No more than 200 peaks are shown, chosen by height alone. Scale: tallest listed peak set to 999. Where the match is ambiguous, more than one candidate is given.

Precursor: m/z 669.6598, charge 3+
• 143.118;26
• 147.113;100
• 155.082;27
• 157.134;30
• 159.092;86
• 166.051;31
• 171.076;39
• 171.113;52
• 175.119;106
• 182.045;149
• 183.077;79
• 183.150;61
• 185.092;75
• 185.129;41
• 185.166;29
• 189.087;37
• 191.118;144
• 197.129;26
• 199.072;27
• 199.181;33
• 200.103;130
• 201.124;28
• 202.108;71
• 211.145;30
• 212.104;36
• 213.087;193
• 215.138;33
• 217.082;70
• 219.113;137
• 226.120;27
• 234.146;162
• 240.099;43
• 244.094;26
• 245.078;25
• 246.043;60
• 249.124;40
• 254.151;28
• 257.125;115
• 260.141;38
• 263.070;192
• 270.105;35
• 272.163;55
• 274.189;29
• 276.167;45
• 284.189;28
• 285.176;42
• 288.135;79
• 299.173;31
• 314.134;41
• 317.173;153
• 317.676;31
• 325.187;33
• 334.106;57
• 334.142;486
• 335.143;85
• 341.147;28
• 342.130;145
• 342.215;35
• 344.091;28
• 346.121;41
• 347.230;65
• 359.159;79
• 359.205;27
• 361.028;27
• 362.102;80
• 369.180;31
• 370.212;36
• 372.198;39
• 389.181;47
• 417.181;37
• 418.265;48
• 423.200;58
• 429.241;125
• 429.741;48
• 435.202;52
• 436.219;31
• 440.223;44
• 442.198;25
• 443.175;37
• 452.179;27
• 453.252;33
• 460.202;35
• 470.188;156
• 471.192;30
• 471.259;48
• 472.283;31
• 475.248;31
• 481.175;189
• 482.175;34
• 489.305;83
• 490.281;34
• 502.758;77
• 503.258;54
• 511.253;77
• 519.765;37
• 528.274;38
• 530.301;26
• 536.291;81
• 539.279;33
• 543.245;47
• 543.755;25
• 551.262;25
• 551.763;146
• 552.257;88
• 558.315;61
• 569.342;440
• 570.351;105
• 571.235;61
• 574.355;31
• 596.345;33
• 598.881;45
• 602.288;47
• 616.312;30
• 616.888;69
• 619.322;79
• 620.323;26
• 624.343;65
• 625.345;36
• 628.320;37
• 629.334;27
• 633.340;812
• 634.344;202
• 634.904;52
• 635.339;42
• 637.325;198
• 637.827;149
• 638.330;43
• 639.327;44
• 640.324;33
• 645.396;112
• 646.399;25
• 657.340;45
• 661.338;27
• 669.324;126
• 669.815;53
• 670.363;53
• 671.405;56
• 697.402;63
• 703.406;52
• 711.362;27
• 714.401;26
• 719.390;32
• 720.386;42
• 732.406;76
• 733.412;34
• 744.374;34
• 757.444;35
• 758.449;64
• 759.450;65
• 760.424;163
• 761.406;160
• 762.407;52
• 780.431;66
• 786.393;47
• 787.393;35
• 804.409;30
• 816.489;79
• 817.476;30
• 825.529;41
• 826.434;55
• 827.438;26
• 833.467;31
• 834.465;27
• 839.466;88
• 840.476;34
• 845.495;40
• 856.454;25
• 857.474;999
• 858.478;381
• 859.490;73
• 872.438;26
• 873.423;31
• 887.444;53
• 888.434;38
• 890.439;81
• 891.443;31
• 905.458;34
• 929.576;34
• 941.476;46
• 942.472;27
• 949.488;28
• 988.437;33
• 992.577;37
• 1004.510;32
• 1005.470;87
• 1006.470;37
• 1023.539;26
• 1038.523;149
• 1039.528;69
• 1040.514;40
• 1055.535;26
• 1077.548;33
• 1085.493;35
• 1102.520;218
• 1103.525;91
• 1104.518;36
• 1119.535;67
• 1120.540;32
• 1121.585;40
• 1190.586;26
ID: AQGLTWFTPDEQPLM[Oxidation]TR [almost certain, 99%]
Chemical formula: C89H135N23O28S
Explained intensity: 35%
Bonds covered: 14 of 16
Protein: ATP-dependent zinc metalloprotease FtsH (ftsH, D1J722)
Taxon: Ectocarpus siliculosus
Assigned peaks:
159.09: W immonium
175.12: y(1)
183.08: b(2)-NH3
200.10: b(2)
212.10: y(3) 2+
240.10: b(3)-NH3
254.15: int. GLT-H2O
257.13: b(3)
272.16: int. GLT
276.17: y(2)
285.18: y(5)-CH4SO 2+
299.17: int. QGL
314.13: int. TPD
317.17: y(5) 2+
317.68: y(5) 2+ isotope
342.13: int. PDE
342.22: a(4)
359.21: y(3)-CH4SO
370.21: b(4)
372.20: y(6)-H2O 2+
423.20: y(3)
435.20: int. TWF
443.18: int. TPDE
470.19: int. PDEQ
471.19: int. PDEQ isotope
471.26: b(5)
519.77: y(9)-CH4SO 2+
536.29: y(4)
543.25: y(9)-NH3 2+
551.76: y(9) 2+
569.34: y(5)-CH4SO
570.35: y(5)-CH4SO isotope
602.29: y(10) 2+
616.31: y(5)-NH3
633.34: y(5)
634.34: y(5) isotope
639.33: b(6)-H2O
657.34: b(6)
697.40: y(6)-CH4SO
744.37: y(6)-NH3
786.39: b(7)-H2O
787.39: b(7)-H2O isotope
804.41: b(7)
872.44: y(7)-H2O
873.42: y(7)-NH3
887.44: b(8)-H2O
888.43: b(8)-NH3
890.44: y(7)
891.44: y(7) isotope
905.46: b(8)
941.48: y(8)-CH4SO
942.47: y(8)-CH4SO isotope
988.44: y(8)-NH3
1005.47: y(8)
1006.47: y(8) isotope
1038.52: y(9)-CH4SO
1039.53: y(9)-CH4SO isotope
1085.49: y(9)-NH3
1102.52: y(9)
1103.53: y(9) isotope

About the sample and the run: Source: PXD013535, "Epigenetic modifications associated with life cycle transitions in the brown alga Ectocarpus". Sample from Ectocarpus siliculosus. Digestion: trypsin. Instrument and fragmentation method: Q Exactive HF-X, HCD.